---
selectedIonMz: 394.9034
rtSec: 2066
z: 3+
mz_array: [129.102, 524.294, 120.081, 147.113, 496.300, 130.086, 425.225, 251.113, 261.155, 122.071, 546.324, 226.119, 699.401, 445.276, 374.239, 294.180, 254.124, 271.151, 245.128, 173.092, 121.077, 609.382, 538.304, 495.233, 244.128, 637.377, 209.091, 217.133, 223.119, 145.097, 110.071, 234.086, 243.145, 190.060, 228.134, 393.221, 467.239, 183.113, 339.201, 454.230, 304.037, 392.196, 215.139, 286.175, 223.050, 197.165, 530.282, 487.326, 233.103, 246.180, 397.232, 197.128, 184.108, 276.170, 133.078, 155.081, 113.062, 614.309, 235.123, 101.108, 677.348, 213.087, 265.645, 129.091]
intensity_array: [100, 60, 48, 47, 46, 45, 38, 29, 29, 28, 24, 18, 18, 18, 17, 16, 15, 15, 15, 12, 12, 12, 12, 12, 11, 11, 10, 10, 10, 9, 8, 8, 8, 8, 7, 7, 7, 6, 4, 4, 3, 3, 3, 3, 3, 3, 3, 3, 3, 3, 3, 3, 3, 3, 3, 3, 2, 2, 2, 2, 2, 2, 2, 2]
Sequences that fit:
- NRPGVLTALNK, probability 99%
PTMs: none; Calculated monoisotopic mass: 1181.6881 Da; Precursor mass error: +0.3 ppm; Share of listed intensity explained: 58%; Bond coverage: 8 of 10; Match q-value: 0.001; Protein's organism: Escherichia coli; Neutral mass: 1181.688 Da; Order not fixed by the main ion series: N1-R2, P3-G4
Fragment matches:
mz,ion
147.113,y1 +K
261.155,y2 +N
374.239,y3 +L
445.276,y4 +A
546.324,y5 +T
271.151,b2 +NR
425.225,b4 +PG
524.294,b5 +V
637.377,b6 +L
129.102,y1-H2O
130.086,y1-NH3
243.145,y2-H2O
244.128,y2-NH3
254.124,b2-NH3
397.232,a4
496.300,a5
609.382,a6
286.175,int. LTA
101.108,imm(K)

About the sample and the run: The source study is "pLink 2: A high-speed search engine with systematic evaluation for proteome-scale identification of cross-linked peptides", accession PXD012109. The sample comes from Escherichia coli. The sample: material: periplasmic proteins; medium: M9 medium; mixed: unlabeled and 15N-labeled cells; fraction: 7. The digesting enzyme was trypsin. Peptides were fragmented with HCD and the spectra were recorded on Q Exactive.